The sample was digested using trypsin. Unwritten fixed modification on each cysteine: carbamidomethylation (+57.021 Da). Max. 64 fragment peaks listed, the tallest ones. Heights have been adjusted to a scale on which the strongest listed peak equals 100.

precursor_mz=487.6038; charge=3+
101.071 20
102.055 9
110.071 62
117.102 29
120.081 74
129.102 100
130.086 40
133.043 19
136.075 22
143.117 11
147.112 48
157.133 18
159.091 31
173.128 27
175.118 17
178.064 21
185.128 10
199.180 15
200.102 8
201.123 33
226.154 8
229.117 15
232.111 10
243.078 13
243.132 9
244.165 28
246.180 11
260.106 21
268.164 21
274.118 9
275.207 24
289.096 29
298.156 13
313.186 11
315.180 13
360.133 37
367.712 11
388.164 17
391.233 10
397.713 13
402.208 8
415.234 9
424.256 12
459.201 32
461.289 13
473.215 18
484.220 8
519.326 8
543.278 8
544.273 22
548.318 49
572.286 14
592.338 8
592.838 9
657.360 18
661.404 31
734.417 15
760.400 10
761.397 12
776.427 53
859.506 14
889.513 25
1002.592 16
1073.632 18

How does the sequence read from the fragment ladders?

Neutral precursor mass: 1459.790 Da, from m/z 487.6038 at charge 3+.

For the y series, read from the C-terminus and start from water plus a proton (19.018):
y1 147.112: +128.094 = K
y2 275.207: +128.095 = K
y3 461.289: +186.082 = W
y4 548.318: +87.029 = S
y5 661.404: +113.086 = L/I
y6 776.427: +115.023 = D
y7 889.513: +113.086 = L/I
y8 1002.592: +113.079 = L/I
y9 1073.632: +71.040 = A
Taking the last y ion from MH+ leaves 387.16 = an open gap

b ions, from the N-terminus, starting at a proton (1.007):
b2 260.106: +259.099 = perhaps C(+57.02) + V, or M + Q (order unknown)
b3 388.164: +128.058 = Q
b4 459.201: +71.037 = A
b5 572.286: +113.085 = L/I

Result: [gap 259.099]QALLDLSWKK, incomplete where a mass is shown. Mass does not tell L from I, so L stands for either.

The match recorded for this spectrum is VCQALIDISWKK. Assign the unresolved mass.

259.099 Da is VC[+57.0215], whose residues add up to 259.099.
The whole peptide comes to 1459.786 Da, against 1459.790 measured.

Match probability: 0.99
Fragment matches: 129.102 y_1-H2O, 776.427 y_6, 548.318 y_4, 147.112 y_1, 130.086 y_1-NH3, 360.133 internal CQA, 459.201 b_4, 159.091 W immonium, 661.404 y_5, 889.513 y_7, 275.207 y_2, 260.106 b_2, 101.071 Q immonium, 133.043 C(cam) immonium, 473.215 internal CQAL, 1073.632 y_9, 388.164 b_3, 1002.592 y_8, 572.286 b_5, 461.289 y_3, 313.186 internal QAL, 232.111 a_2, 592.838 y_10-NH3^2, 592.338 y_10-H2O^2